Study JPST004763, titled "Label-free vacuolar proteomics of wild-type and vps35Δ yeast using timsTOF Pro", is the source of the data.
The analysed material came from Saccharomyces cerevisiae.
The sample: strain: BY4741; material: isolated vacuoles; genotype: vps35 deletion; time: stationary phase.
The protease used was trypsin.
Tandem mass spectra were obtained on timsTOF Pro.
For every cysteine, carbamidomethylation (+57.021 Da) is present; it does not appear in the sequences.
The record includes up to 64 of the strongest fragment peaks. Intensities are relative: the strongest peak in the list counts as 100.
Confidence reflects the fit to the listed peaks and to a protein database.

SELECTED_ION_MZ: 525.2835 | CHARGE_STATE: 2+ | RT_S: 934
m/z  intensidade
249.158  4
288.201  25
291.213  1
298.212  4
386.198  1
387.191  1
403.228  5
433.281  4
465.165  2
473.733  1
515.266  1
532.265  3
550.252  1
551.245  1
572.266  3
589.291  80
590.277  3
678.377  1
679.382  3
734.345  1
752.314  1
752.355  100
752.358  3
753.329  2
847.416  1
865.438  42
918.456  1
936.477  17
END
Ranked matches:
1. LALYGEDIR: very high
Mods: none
Formula: C47H76N12O15
Bonds covered: 7 of 8
Fragment annotation: 589.291 [y5]; 865.438 [y7]; 288.201 [y2]; 936.477 [y8]; 403.228 [y3]; 298.212 [b3]; 532.265 [y4]; 752.358 [y6]; 572.266 [y5-NH3]; 734.345 [y6-H2O]; 847.416 [y7-H2O]; 918.456 [y8-H2O]; 386.198 [y3-NH3]